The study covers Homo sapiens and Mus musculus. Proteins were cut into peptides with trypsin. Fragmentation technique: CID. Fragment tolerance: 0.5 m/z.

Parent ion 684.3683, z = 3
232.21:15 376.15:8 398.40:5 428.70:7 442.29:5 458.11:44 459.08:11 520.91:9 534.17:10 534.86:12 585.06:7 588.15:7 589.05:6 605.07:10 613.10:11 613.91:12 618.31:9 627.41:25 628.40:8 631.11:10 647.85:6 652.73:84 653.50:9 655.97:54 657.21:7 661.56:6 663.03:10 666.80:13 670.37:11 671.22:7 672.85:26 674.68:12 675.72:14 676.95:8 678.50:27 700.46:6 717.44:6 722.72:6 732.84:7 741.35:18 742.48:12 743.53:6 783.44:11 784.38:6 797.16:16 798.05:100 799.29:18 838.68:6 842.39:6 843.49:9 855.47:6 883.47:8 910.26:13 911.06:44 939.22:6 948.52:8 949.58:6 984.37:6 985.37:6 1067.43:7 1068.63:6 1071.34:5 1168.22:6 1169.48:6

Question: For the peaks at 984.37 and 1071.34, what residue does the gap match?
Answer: The gap is 86.97, which matches serine (S), residue mass 87.03.

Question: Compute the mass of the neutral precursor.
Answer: (m/z − 1.00728) × 3 = 2050.083 Da.

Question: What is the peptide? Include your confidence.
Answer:
- [TMT6plex]-RPLLSSPSWGGPEPEGR | 99%

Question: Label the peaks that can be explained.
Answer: 232.21 y2 +GR; 458.11 y4 +PE; 741.35 y7 +GPE; 984.37 y9 +WG; 1071.34 y10 +S; 585.06 y11^2 +P; 883.47 b6; 442.29 b6^2; 1067.43 b8 +PS; 534.17 b8^2; 627.41 b9^2 +W; 655.97 b10^2 +G; 732.84 b12^2 +GP; 910.26 b15^2 +EPE; 939.22 b16^2 +G; 618.31 b9-H2O^2; 855.47 a6; 678.50 prec-H2O^3; 459.08 y4 iso1

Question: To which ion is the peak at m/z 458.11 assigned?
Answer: The identity of the m/z 458.11 peak is y4: the last 4 residues (PEGR), charge 1+.